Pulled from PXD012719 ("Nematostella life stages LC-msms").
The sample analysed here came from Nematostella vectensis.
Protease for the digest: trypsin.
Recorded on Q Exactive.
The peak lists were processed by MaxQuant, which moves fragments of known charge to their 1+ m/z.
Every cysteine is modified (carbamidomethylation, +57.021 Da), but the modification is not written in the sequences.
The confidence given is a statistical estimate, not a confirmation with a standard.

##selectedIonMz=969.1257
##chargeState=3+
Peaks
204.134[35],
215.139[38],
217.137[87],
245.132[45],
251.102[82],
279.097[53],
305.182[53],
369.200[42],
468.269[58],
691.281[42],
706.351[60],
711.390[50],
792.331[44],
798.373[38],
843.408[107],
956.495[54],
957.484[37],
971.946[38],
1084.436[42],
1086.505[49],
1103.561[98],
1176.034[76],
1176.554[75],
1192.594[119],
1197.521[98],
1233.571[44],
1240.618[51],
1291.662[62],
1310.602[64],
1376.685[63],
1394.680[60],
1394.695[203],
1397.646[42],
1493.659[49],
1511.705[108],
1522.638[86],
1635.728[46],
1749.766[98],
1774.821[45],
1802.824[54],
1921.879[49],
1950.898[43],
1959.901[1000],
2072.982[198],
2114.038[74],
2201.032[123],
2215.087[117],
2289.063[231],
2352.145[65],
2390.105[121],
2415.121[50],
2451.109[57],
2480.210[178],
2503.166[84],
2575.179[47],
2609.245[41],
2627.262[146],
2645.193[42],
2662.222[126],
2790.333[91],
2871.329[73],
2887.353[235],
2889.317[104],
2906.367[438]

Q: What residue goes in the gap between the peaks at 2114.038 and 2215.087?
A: A residue mass of 101.048, that of threonine (T), matches the observed gap of 101.049.

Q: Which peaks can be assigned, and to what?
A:
y2+ 204.134
a2+ 251.102
b2+ 279.097
y3+ 305.182
b6+ 691.281
y6+ 706.351
b7+ 792.331
y7+ 843.408
y8+ 956.495
b9+ 1084.436
y9+ 1103.561
b10+ 1197.521
y10+ 1240.618
b11+ 1310.602
y12-H2O+ 1376.685
y12+ 1394.695
b12+ 1397.646
b13-H2O+ 1493.659
a16+ 1774.821
b16+ 1802.824
y18+ 2114.038
y19+ 2215.087
y20+ 2352.145
b21+ 2415.121
y22+ 2480.210
y23-H2O+ 2609.245
y23+ 2627.262
y24+ 2790.333

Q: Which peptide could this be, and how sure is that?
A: DYFGAHTYELLSNPGHFIHTNWTGK - very strong